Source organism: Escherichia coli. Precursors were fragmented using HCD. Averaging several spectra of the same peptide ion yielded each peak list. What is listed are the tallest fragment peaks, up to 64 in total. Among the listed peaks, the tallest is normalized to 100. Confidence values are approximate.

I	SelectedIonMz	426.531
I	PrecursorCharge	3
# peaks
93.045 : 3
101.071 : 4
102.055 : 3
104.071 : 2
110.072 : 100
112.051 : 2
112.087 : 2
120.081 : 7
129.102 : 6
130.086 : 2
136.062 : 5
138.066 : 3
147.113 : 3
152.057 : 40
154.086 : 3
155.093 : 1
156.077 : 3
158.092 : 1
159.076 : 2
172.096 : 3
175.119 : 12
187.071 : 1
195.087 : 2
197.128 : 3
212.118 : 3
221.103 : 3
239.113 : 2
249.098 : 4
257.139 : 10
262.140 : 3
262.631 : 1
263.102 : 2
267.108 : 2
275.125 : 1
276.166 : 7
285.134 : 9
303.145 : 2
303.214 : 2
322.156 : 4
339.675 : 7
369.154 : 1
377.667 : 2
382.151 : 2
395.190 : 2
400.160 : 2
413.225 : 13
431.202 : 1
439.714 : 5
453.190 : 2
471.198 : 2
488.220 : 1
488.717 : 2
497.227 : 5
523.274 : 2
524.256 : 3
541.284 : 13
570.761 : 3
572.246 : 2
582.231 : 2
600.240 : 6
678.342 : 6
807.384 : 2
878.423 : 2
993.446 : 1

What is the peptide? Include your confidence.
HFN(deam)AEHQHTR
Certainty: very strong, 99%
Close rivals: none

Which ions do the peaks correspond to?
175.119 y1 | 276.166 y2 | 413.225 y3 | 541.284 y4 | 678.342 y5 | 339.675 y5++ | 807.384 y6 | 878.423 y7 | 439.714 y7++ | 993.446 y8 | 497.227 y8++ | 570.761 y9++ | 285.134 b2 | 400.160 b3 | 471.198 b4 | 600.240 b5 | 369.154 b6++ | 158.092 y1-NH3 | 523.274 y4-H2O | 524.256 y4-NH3 | 262.140 y4-H2O++ | 262.631 y4-NH3++ | 395.190 y6-H2O++ | 431.202 y7-NH3++ | 488.220 y8-H2O++ | 488.717 y8-NH3++ | 382.151 b3-H2O | 453.190 b4-H2O | 582.231 b5-H2O | 257.139 a2 | 572.246 a5 | 159.076 internal-N(deam)A-CO | 187.071 internal-N(deam)A | 221.103 internal-HT-H2O | 239.113 internal-HT | 249.098 internal-EH-H2O | 263.102 internal-FN(deam) | 267.108 internal-EH | 101.071 imm. Q | 102.055 imm. E | 110.072 imm. H | 112.087 imm. R-NH3 | 120.081 imm. F

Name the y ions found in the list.
y1, y2, y3, y4, y5, y6, y7, y8 and y9.

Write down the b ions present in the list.
b2, b3, b4, b5 and b6.